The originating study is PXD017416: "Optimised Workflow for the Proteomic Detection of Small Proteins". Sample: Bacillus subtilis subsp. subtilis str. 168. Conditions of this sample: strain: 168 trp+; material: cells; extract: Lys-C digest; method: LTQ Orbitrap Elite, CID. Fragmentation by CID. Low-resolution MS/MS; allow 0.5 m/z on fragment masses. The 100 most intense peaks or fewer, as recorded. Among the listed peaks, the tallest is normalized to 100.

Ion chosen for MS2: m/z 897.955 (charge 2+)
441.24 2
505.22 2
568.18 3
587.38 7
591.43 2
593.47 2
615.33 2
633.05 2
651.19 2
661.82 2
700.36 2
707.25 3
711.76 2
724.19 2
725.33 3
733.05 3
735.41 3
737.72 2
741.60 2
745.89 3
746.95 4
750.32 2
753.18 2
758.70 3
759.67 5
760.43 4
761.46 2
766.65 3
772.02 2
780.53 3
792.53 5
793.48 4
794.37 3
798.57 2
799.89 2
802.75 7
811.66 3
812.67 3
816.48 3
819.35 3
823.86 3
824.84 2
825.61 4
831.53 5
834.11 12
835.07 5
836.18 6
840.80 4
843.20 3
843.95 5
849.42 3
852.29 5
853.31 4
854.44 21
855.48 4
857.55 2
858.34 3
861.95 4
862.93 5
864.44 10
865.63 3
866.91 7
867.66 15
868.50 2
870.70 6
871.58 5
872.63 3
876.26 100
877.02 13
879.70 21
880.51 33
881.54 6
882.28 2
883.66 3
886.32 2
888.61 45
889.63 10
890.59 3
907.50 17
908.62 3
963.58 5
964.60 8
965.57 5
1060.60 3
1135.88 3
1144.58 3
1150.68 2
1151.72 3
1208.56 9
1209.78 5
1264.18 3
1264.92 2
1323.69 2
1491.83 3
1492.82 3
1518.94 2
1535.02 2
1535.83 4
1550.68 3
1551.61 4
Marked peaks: -
Candidates: no peptide assigned